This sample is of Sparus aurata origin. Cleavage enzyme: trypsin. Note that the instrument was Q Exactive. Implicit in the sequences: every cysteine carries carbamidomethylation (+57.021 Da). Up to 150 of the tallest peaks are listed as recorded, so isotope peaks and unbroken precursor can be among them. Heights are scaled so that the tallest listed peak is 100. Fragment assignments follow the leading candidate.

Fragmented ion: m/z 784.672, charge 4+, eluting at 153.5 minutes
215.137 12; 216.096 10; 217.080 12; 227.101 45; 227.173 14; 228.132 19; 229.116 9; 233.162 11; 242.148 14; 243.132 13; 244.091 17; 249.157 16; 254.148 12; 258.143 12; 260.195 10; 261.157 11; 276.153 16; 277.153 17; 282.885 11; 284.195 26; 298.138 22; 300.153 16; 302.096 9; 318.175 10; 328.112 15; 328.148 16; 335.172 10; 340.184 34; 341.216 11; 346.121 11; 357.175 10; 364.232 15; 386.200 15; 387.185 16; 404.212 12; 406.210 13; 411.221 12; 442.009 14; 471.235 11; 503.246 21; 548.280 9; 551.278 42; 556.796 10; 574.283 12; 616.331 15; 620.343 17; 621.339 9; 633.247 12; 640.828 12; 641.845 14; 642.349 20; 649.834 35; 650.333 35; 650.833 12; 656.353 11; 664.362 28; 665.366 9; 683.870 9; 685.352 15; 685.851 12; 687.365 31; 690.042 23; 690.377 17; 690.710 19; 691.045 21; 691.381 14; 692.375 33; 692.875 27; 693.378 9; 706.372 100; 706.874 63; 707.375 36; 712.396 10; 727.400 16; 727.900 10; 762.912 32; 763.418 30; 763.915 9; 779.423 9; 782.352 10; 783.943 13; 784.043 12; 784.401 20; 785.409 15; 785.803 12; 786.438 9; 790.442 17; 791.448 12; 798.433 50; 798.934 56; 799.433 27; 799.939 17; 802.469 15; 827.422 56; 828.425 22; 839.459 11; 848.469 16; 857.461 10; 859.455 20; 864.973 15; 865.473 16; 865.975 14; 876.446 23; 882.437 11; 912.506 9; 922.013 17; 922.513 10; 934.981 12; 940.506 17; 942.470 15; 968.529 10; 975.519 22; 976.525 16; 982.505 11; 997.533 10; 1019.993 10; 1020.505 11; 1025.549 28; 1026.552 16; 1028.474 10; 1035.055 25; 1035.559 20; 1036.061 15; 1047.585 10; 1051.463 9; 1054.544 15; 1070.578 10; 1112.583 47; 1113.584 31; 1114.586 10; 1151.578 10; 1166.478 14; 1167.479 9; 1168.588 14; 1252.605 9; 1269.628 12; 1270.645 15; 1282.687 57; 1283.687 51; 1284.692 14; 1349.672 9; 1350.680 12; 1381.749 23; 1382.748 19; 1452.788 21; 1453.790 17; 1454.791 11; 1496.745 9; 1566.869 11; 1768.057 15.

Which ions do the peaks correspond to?
227.173 b2, 242.148 int AVA, 258.143 y2-H2O, 276.153 y2, 284.195 int IAV, 341.216 int NII, 364.232 b3, 386.200 y3-H2O, 387.185 y3-NH3, 404.212 y3, 551.278 y4, 640.828 b11-H2O 2+, 649.834 b11 2+, 650.333 b11 2+ isotope, 650.833 b11 2+ 2nd isotope, 664.362 y5, 665.366 y5 isotope, 706.372 b12 2+, 706.874 b12 2+ isotope, 707.375 b12 2+ 2nd isotope, 762.912 b13 2+, 763.418 b13 2+ isotope, 763.915 b13 2+ 2nd isotope, 798.433 b14 2+, 798.934 b14 2+ isotope, 799.433 b14 2+ 2nd isotope, 799.939 b14 2+ 3rd isotope, 827.422 y6, 828.425 y6 isotope, 839.459 b15-NH3 2+, 859.455 b7, 940.506 y7, 975.519 b18-H2O 2+, 1054.544 y8, 1168.588 y9, 1252.605 y10-NH3, 1269.628 y10

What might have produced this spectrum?
ILHTAWHPLDNIIAVATTNNLYIFQEK
Confidence in the match: secure, 99%

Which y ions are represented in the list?
y2, y3, y4, y5, y6, y7, y8, y9 and y10.

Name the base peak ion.
m/z 706.372: b12 2+, the first 12 residues (ILHTAWHPLDNI), charge 2+.